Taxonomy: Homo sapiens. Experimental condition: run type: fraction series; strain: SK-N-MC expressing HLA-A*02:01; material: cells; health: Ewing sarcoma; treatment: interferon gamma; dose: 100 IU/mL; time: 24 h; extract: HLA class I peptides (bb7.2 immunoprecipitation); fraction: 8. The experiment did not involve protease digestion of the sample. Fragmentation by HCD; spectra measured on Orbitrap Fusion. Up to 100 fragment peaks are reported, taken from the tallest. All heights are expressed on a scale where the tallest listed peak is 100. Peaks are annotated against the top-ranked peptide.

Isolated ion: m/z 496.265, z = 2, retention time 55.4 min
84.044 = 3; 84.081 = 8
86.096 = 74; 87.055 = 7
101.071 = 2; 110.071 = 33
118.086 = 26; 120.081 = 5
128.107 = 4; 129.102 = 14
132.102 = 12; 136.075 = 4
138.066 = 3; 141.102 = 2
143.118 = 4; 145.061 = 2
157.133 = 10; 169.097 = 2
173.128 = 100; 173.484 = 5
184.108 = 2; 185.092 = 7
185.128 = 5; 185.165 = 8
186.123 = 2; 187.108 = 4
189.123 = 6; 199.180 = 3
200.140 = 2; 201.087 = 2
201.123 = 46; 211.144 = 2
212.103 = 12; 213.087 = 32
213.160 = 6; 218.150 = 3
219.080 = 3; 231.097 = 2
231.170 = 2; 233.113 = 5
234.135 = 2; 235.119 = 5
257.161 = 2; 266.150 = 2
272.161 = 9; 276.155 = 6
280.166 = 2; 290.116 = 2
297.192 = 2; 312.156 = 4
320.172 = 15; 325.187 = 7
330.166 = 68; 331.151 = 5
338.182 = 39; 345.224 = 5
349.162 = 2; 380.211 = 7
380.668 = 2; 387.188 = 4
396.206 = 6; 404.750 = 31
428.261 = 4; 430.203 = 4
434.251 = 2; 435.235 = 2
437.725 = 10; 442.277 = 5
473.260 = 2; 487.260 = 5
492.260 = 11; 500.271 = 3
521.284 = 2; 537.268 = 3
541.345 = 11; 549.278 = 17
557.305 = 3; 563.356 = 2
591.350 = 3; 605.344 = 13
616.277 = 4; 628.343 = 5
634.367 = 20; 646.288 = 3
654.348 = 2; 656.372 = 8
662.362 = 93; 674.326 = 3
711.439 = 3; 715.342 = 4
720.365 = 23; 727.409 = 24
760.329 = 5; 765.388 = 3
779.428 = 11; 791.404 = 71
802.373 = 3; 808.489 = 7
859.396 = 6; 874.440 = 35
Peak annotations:
mz,ion
118.086,y_1
233.113,y_2
330.166,y_3
654.348,y_6
791.404,y_7
396.206,y_7++
201.123,b_2
338.182,b_3
435.235,b_4
549.278,b_5
662.362,b_6
380.211,b_7++
874.440,b_8
437.725,b_8++
312.156,y_3-H2O
320.172,b_3-H2O
173.128,a_2
521.284,a_5
634.367,a_6
487.260,p-H2O++
184.108,PN-CO internal
185.092,PD-CO internal
211.144,IP internal
212.103,PN internal
213.087,PD internal
235.119,HP internal
325.187,PNI internal
349.162,HPN internal
537.268,PNIPD internal
86.096,immonium L/I
87.055,immonium N
110.071,immonium H
Candidate sequences:
- SLHPNIPDV - 99%
PTMs: none | Chemical formula: C44H70N12O14 | Calculated monoisotopic mass: 990.5134 Da | Share of listed intensity explained: 67% | Bond coverage: 7 of 8 | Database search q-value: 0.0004 | From protein: Ral GTPase-activating protein subunit alpha-1 (RALGAPA1, Q6GYQ0) | Species: Homo sapiens